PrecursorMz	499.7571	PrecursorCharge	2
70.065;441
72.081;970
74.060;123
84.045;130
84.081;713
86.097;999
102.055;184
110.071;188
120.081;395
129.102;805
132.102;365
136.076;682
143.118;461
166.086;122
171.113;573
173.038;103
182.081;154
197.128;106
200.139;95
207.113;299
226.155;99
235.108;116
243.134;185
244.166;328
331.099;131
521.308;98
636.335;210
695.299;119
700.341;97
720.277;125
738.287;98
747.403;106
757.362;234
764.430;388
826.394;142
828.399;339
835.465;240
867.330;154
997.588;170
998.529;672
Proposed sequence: VAAGSYQRF
Confidence in the match: secure, 99%
PTMs: none | Monoisotopic mass: 997.4981 Da | Mass error: +1.5 ppm | Explained intensity: 33% | Bond coverage: 4 of 8 | Organism: Homo sapiens | Observed mass: 997.500 Da | Order not shown by the fragments: V1-A2, S5-R8
Peak annotations: immonium V (72.081) | immonium Q-NH3 (84.045) | immonium F (120.081) | immonium Y (136.076) | a2 (143.118) | y1 (166.086) | b2 (171.113) | y5 (700.341) | y6 (757.362) | y7 (828.399)
Likely interfering peptide: YAKDVKFGA, charge 2, m/z 499.77; its peaks: b2 (235.108) | y5 (521.308) | y6 (636.335) | y7 (764.430) | y8 (835.465)

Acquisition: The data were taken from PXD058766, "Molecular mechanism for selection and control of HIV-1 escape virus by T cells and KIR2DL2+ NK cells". Species listed for the study: Homo sapiens and Human immunodeficiency virus 1. The sample: strain: CD4.221-C*12:02; material: B lymphoblastoid cells; treatment: HIV-1 NL4-3 PolV472A infection; genotype: virus Pol V472A mutant; time: 3 days post infection; extract: HLA class I peptides (W6/32 immunoprecipitation); fraction: odd fraction pool. The peptides were analyzed without enzymatic digestion. Spectra were acquired on Q Exactive HF.